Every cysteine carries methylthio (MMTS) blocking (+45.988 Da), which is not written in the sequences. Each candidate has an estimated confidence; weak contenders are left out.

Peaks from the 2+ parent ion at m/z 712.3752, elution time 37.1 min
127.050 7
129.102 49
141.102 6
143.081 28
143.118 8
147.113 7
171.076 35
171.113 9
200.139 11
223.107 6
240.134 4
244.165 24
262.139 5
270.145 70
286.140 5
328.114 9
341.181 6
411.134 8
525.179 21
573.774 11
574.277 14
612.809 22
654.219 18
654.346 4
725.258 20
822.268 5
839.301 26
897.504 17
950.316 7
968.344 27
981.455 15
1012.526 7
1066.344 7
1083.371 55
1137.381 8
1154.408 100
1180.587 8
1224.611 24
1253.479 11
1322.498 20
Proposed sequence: AKPDDPSLLQDPK (90%)
Mods: none
Precursor mass error: +0.3 ppm
Explained intensity: 24%
Bond coverage: 5 of 12
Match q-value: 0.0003
Order taken from the database: A1-K2, P3-D4, P6-D11
Annotated peaks: 129.102 -> y1-H2O+ | 147.113 -> y1+ | 200.139 -> b2+ | 244.165 -> y2+ | 341.181 -> y3-H2O+ | 612.809 -> y11++ | 897.504 -> y8+ | 1012.526 -> y9+ | 1180.587 -> b11+ | 1224.611 -> y11+

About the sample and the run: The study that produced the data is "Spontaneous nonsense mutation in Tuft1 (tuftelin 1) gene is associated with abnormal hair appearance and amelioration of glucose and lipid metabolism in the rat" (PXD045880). Sampled organism(s): Rattus norvegicus. Sample details: strain: BXH6 recombinant inbred; material: liver; genotype: wild type. The digestion used trypsin. Instrument used: Orbitrap Exploris 480. Fragmentation used: HCD.